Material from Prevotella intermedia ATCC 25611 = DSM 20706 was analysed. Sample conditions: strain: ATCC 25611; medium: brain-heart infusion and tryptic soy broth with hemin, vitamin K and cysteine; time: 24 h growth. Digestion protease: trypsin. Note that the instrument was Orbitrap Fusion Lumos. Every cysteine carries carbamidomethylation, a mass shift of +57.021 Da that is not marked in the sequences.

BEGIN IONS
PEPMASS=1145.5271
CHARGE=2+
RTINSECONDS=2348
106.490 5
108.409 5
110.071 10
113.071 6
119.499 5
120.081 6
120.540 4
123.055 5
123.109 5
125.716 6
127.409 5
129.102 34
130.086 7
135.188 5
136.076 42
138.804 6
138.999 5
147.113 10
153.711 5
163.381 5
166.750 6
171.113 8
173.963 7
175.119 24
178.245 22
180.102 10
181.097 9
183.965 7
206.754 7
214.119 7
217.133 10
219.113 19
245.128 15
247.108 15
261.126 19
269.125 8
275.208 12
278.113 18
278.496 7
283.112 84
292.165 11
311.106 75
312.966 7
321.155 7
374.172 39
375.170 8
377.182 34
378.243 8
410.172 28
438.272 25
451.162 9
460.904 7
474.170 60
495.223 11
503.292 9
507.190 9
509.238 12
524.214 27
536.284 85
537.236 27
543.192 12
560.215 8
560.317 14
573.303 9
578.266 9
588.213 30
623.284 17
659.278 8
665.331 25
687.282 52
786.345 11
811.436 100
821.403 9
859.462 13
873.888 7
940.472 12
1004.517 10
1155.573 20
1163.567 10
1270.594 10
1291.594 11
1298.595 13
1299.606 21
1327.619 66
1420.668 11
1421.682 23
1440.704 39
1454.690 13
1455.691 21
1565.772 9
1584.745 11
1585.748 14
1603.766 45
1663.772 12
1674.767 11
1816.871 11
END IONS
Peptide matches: no confident match
Precursor neutral mass: 2289.040 Da